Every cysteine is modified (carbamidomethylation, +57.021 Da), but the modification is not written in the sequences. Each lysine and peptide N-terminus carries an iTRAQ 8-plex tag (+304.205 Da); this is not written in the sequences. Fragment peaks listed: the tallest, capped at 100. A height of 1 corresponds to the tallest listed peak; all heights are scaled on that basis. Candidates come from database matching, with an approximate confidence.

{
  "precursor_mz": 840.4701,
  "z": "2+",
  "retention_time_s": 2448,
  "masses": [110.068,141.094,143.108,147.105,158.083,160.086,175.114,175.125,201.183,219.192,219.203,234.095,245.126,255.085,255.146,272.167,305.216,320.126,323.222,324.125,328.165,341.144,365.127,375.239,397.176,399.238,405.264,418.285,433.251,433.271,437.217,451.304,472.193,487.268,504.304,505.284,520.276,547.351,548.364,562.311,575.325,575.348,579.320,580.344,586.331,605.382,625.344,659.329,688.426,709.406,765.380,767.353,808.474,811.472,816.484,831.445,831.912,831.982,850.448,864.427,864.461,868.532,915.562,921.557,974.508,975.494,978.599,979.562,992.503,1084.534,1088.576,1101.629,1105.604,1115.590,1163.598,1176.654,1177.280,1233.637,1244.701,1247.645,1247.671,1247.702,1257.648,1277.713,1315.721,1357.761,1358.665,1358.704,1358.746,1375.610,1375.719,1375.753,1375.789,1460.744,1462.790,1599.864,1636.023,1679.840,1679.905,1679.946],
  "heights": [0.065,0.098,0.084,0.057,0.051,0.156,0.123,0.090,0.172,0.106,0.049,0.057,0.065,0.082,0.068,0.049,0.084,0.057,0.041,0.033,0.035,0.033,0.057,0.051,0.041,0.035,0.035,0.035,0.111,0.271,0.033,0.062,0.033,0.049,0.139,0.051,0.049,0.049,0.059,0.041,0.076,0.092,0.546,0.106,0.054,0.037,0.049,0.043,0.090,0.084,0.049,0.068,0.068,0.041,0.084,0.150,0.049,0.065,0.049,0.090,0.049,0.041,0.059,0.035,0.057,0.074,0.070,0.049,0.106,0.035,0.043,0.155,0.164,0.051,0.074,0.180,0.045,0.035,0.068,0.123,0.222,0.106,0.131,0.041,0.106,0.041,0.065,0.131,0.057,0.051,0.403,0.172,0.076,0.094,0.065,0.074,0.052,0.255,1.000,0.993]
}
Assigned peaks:
375.24  y3
579.32  y5
765.38  y7
864.46  y8
992.50  y9
1105.60  y10
1176.65  y11
1247.67  y12
433.27  b1
504.30  b2
575.35  b3
688.43  b4
816.48  b5
915.56  b6
1101.63  b8
245.13  y2-NH3
505.28  y4-NH3
974.51  y9-H2O
975.49  y9-NH3
1088.58  y10-NH3
547.35  a3
1679.95  precursor
320.13  internal-DGF
Peptide: QAALQVADGFISR (confidence 0.99)
Theoretical neutral mass: 1678.9309 Da | From protein: Macrophage-capping protein (Capg, P24452) | Location: 311-323 | Measured neutral mass: 1678.926 Da

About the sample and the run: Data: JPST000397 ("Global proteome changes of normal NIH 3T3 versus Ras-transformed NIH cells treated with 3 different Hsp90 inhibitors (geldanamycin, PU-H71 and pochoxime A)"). organism=Mus musculus. Sample conditions: material: cultured fibroblast cells; time: 24 h treatment; medium: DMEM with 10% fetal bovine serum; mixed in run: normal NIH-3T3 and Ras-transformed NIH-3T3 cells treated with vehicle (DMSO), geldanamycin, PU-H71 or pochoxime A. Protease used: trypsin. Data were collected on TripleTOF 5600.